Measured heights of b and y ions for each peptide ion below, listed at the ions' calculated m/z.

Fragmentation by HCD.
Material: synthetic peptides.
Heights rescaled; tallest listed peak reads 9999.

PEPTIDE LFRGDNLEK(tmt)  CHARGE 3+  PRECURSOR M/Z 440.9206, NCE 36
<pre>
261.16 | 200 = b2,
352.18 | 100 = b6++,
376.28 | 9999 = y1,
417.26 | 400 = b3,
505.32 | 8100 = y2,
530.80 | 300 = y7++,
589.31 | 3401 = b5,
604.34 | 900 = y8++,
618.40 | 300 = y3,
703.35 | 8100 = b6,
816.44 | 500 = b7
</pre>

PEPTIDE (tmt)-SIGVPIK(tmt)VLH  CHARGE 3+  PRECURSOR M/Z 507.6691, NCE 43
<pre>
156.08 | 7997 = y1,
269.16 | 1100 = y2,
317.20 | 1600 = b1,
368.23 | 200 = y3,
430.29 | 1500 = b2,
487.31 | 9999 = b3,
577.39 | 7299 = b7++,
586.38 | 7499 = b4,
626.92 | 1600 = b8++,
683.43 | 400 = b5,
725.49 | 600 = y4,
796.51 | 700 = b6,
838.57 | 200 = y5,
935.62 | 400 = y6
</pre>

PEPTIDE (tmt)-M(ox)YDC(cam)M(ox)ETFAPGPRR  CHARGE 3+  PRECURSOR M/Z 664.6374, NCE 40
<pre>
175.12 | 9999 = y1,
214.64 | 704 = y3++,
243.15 | 282 = y4++,
291.68 | 9438 = y5++,
327.20 | 3381 = y6++,
331.22 | 141 = y2,
377.21 | 1691 = b1,
400.73 | 2253 = y7++,
451.25 | 5209 = y8++,
485.29 | 1127 = y4,
515.78 | 1267 = y9++,
582.35 | 9716 = y5,
589.29 | 282 = y10++,
653.38 | 2956 = y6,
655.30 | 4648 = b3,
669.31 | 704 = y11++,
800.45 | 2534 = y7,
808.35 | 563 = y13++,
815.33 | 3381 = b4,
901.50 | 1409 = y8,
909.40 | 282 = b13++,
962.36 | 704 = b5,
1030.54 | 563 = y9,
1091.40 | 282 = b6
</pre>

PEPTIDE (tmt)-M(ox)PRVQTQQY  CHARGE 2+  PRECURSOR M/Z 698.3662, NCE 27
<pre>
182.08 | 600 = y1,
310.14 | 1600 = y2,
377.21 | 3601 = b1,
429.25 | 200 = b5++,
438.20 | 300 = y3,
479.77 | 500 = b6++,
539.25 | 400 = y4,
543.80 | 1800 = b7++,
607.83 | 9999 = b8++,
630.36 | 600 = b3,
729.43 | 400 = b4,
857.49 | 600 = b5,
958.53 | 400 = b6,
1019.53 | 6201 = y8,
1086.59 | 1600 = b7
</pre>

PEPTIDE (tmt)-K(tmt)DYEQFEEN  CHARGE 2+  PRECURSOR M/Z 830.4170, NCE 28
<pre>
133.06 | 400 = y1,
262.10 | 300 = y2,
391.15 | 200 = y3,
497.78 | 1200 = b4++,
538.21 | 200 = y4,
561.81 | 2400 = b5++,
587.43 | 300 = b1,
635.35 | 2800 = b6++,
666.27 | 200 = y5,
699.87 | 7099 = b7++,
702.46 | 1200 = b2,
764.39 | 9999 = b8++,
865.52 | 200 = b3,
958.38 | 200 = y7,
994.56 | 600 = b4,
1122.62 | 600 = b5,
1269.69 | 400 = b6,
1398.73 | 300 = b7
</pre>

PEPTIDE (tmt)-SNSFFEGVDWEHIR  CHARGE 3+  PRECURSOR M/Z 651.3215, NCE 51
<pre>
175.12 | 3999 = y1,
213.13 | 200 = y3++,
288.20 | 1300 = y2,
317.20 | 3000 = b1,
425.26 | 1899 = y3,
431.25 | 6201 = b2,
518.28 | 9999 = b3,
554.30 | 1000 = y4,
665.35 | 3300 = b4,
740.38 | 1400 = y5,
812.41 | 700 = b5,
855.41 | 400 = y6,
941.46 | 200 = b6,
998.48 | 100 = b7,
1011.50 | 200 = y8
</pre>